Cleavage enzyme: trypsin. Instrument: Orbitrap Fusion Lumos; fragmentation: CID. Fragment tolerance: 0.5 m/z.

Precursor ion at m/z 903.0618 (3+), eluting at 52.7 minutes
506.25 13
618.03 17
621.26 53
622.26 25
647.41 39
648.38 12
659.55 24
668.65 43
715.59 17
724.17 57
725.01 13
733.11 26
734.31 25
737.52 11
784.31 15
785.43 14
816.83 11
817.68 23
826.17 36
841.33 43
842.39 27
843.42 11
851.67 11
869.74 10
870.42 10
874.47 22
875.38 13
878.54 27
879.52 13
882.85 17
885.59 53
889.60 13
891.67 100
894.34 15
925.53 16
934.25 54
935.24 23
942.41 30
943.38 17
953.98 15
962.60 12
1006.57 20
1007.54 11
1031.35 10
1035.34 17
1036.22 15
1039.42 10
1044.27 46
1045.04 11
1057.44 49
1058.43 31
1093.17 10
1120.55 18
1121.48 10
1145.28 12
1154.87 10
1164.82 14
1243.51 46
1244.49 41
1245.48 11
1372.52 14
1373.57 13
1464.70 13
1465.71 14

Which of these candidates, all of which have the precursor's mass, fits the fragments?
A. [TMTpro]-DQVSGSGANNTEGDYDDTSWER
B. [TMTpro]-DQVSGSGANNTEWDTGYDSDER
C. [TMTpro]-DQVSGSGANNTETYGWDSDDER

B, which is [TMTpro]-DQVSGSGANNTEWDTGYDSDER. b and y ions with a match: 13 for A, 18 for B and 14 for C.

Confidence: confident
Fragment annotation: 506.25 (y4), 621.26 (y5), 622.26 (y5+i), 647.41 (b3), 648.38 (b3+i), 659.55 (b11-H2O(2+)), 668.65 (b11(2+)), 724.17 (b12-H2O(2+)), 733.11 (b12(2+)), 737.52 (y12(2+)), 784.31 (y6), 826.17 (b13(2+)), 841.33 (y7), 842.39 (y7+i), 851.67 (y14(2+)), 874.47 (b14-H2O(2+)), 878.54 (b6), 879.52 (b6+i), 934.25 (b15(2+)), 942.41 (y8), 943.38 (y8+i), 962.60 (b16(2+)), 1006.57 (b8), 1007.54 (b8+i), 1039.42 (y9-H2O), 1044.27 (b17(2+)), 1057.44 (y9), 1058.43 (y9+i), 1120.55 (b9), 1121.48 (b9+i), 1145.28 (b19(2+)), 1243.51 (y10), 1244.49 (y10+i), 1372.52 (y11), 1373.57 (y11+i), 1464.70 (b12), 1465.71 (b12+i)